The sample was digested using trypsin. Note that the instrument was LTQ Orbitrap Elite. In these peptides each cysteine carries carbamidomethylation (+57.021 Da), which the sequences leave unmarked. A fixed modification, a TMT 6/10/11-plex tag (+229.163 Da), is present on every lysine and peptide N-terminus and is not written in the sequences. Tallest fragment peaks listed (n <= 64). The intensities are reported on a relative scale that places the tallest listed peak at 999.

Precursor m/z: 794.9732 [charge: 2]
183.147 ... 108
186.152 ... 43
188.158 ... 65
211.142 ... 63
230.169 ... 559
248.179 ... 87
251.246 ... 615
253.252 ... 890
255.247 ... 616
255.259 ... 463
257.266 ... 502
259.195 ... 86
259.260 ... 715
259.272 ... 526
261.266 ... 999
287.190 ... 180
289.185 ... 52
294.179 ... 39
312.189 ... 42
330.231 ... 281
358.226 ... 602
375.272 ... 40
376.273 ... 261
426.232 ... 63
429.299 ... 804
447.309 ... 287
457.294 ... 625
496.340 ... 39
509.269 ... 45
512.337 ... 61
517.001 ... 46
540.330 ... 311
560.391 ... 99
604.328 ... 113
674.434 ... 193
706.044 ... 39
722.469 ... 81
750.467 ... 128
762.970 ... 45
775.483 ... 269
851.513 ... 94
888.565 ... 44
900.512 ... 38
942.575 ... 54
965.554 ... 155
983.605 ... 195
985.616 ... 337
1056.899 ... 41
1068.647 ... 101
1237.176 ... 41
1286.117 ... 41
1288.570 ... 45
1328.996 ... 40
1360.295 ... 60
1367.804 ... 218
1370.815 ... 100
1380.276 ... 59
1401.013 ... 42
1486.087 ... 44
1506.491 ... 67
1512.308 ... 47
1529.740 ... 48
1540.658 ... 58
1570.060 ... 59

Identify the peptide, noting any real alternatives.
GAVM(+15.99)PITNIAK (high, 99%)

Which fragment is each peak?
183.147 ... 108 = ?
186.152 ... 43 = ?
188.158 ... 65 = ?
211.142 ... 63 = ?
230.169 ... 559 = intact tag
248.179 ... 87 = ?
251.246 ... 615 = ?
253.252 ... 890 = ?
255.247 ... 616 = ?
255.259 ... 463 = ?
257.266 ... 502 = ?
259.195 ... 86 = a1
259.260 ... 715 = ?
259.272 ... 526 = ?
261.266 ... 999 = ?
287.190 ... 180 = b1
289.185 ... 52 = ?
294.179 ... 39 = internal PIT-H2O
312.189 ... 42 = internal PIT
330.231 ... 281 = a2
358.226 ... 602 = b2
375.272 ... 40 = ?
376.273 ... 261 = y1
426.232 ... 63 = internal PITN
429.299 ... 804 = a3
447.309 ... 287 = y2
457.294 ... 625 = b3
496.340 ... 39 = ?
509.269 ... 45 = ?
512.337 ... 61 = ?
517.001 ... 46 = ?
540.330 ... 311 = b4-CH4SO
560.391 ... 99 = y3
604.328 ... 113 = b4
674.434 ... 193 = y4
706.044 ... 39 = ?
722.469 ... 81 = ?
750.467 ... 128 = b6-CH4SO
762.970 ... 45 = precursor-CH4SO²⁺
775.483 ... 269 = y5
851.513 ... 94 = b7-CH4SO
888.565 ... 44 = y6
900.512 ... 38 = ?
942.575 ... 54 = ?
965.554 ... 155 = b8-CH4SO
983.605 ... 195 = ?
985.616 ... 337 = y7
1056.899 ... 41 = ?
1068.647 ... 101 = y8-CH4SO
1237.176 ... 41 = ?
1286.117 ... 41 = ?
1288.570 ... 45 = ?
1328.996 ... 40 = ?
1360.295 ... 60 = ?
1367.804 ... 218 = ?
1370.815 ... 100 = ?
1380.276 ... 59 = ?
1401.013 ... 42 = ?
1486.087 ... 44 = ?
1506.491 ... 67 = ?
1512.308 ... 47 = ?
1529.740 ... 48 = ?
1540.658 ... 58 = ?
1570.060 ... 59 = ?